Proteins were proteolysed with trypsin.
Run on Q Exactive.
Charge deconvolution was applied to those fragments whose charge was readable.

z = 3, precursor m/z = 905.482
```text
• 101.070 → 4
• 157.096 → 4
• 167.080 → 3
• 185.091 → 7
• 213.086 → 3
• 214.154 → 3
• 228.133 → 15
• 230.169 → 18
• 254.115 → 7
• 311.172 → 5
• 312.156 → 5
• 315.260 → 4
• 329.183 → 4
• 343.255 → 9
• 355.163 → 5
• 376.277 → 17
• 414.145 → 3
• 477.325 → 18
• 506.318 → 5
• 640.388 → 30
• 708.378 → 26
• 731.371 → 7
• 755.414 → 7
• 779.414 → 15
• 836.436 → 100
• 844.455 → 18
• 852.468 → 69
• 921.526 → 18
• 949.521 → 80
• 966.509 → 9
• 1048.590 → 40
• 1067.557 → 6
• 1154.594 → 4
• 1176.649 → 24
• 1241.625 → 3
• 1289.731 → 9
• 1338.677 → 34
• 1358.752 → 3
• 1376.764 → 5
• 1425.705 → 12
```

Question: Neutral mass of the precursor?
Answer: 2713.424 Da [(m/z − 1.00728) × 3].

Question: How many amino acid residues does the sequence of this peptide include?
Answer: 21 residues.

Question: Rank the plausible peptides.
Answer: (tmt)-IYSDAGIVQISPSSTNPDYTK(tmt), 99%

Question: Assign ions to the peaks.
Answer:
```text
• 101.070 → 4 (imm(Q))
• 157.096 → 4 (internal SP-CO)
• 167.080 → 3 (internal SP-H2O)
• 185.091 → 7 (internal SP)
• 213.086 → 3 (internal PD)
• 214.154 → 3 (unknown)
• 228.133 → 15 (internal VQ)
• 230.169 → 18 (whole tag)
• 254.115 → 7 (unknown)
• 311.172 → 5 (internal QIS-H2O)
• 312.156 → 5 (unknown)
• 315.260 → 4 (a(1)+)
• 329.183 → 4 (internal QIS)
• 343.255 → 9 (b(1)+)
• 355.163 → 5 (unknown)
• 376.277 → 17 (y(1)+)
• 414.145 → 3 (unknown)
• 477.325 → 18 (y(2)+)
• 506.318 → 5 (b(2)+)
• 640.388 → 30 (y(3)+)
• 708.378 → 26 (b(4)+)
• 731.371 → 7 (unknown)
• 755.414 → 7 (y(4)+)
• 779.414 → 15 (b(5)+)
• 836.436 → 100 (b(6)+)
• 844.455 → 18 (unknown)
• 852.468 → 69 (y(5)+)
• 921.526 → 18 (a(7)+)
• 949.521 → 80 (b(7)+)
• 966.509 → 9 (y(6)+)
• 1048.590 → 40 (b(8)+)
• 1067.557 → 6 (y(7)+)
• 1154.594 → 4 (y(8)+)
• 1176.649 → 24 (b(9)+)
• 1241.625 → 3 (y(9)+)
• 1289.731 → 9 (b(10)+)
• 1338.677 → 34 (y(10)+)
• 1358.752 → 3 (b(11)-H2O+)
• 1376.764 → 5 (b(11)+)
• 1425.705 → 12 (y(11)+)
```